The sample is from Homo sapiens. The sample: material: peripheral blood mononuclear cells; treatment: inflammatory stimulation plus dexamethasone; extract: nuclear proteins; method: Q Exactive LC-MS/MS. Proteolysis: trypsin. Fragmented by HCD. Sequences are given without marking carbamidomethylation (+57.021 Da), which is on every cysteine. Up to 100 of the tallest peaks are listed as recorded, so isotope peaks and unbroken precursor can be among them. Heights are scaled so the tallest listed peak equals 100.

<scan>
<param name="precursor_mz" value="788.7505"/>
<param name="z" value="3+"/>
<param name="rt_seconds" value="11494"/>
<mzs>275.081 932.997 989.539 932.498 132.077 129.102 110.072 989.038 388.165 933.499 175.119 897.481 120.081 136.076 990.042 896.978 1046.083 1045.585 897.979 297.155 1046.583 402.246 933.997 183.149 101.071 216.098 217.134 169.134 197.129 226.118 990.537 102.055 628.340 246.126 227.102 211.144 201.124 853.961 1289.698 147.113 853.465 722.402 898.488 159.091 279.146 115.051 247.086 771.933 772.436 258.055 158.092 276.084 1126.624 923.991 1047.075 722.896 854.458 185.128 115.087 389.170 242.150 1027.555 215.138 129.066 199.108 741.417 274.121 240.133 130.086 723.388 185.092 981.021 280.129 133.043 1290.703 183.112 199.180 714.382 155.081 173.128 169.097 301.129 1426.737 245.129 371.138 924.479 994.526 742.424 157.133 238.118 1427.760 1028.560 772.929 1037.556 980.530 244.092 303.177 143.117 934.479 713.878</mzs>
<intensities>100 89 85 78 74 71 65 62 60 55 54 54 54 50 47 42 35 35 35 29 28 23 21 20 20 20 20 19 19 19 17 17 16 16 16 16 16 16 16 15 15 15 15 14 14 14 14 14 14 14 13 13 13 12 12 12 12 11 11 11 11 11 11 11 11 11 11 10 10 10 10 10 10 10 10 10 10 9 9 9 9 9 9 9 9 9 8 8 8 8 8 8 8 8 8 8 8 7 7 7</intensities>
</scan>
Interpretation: NCLLASYVHYVFRLPEVQR [firm]
Molecular formula: C108H166N30O28S
Calculated monoisotopic mass: 2363.2209 Da
Precursor error: +3.7 ppm
Matched intensity: 70%
Bonds covered: 11 of 18
Organism: Homo sapiens
Measured neutral mass: 2363.230 Da
Peaks accounted for: 175.12 y1, 303.18 y2, 402.25 y3, 628.34 y5, 722.40 y11^2+, 771.93 y12^2+, 853.47 y13^2+, 896.98 y14^2+, 932.50 y15^2+, 989.04 y16^2+, 1045.59 y17^2+, 275.08 b2, 388.17 b3, 158.09 y1-NH3, 1289.70 y10-NH3, 713.88 y11-NH3^2+, 923.99 y15-NH3^2+, 980.53 y16-NH3^2+, 258.06 b2-NH3, 371.14 b3-NH3, 247.09 a2, 157.13 internal LA-CO, 183.15 internal LP-CO, 185.13 internal LA, 199.11 internal PE-CO, 211.14 internal LP, 227.10 internal PE, 246.13 internal CL-CO, 274.12 internal CL, 301.13 internal HY, 101.07 Imm-Q, 102.06 Imm-E, 110.07 Imm-H, 120.08 Imm-F, 133.04 Imm-C(cam), 136.08 Imm-Y, 276.08 b2 isotope, 389.17 b3 isotope, 714.38 y11-NH3^2+ isotope, 772.44 y12^2+ isotope, 853.96 y13^2+ isotope, 854.46 y13^2+ 2nd isotope, 897.48 y14^2+ isotope, 897.98 y14^2+ 2nd isotope, 898.49 y14^2+ 3rd isotope, 933.00 y15^2+ isotope, 933.50 y15^2+ 2nd isotope, 934.00 y15^2+ 3rd isotope, 989.54 y16^2+ isotope, 990.04 y16^2+ 2nd isotope, 990.54 y16^2+ 3rd isotope, 1046.08 y17^2+ isotope, 1046.58 y17^2+ 2nd isotope, 1047.08 y17^2+ 3rd isotope, 1290.70 y10-NH3 isotope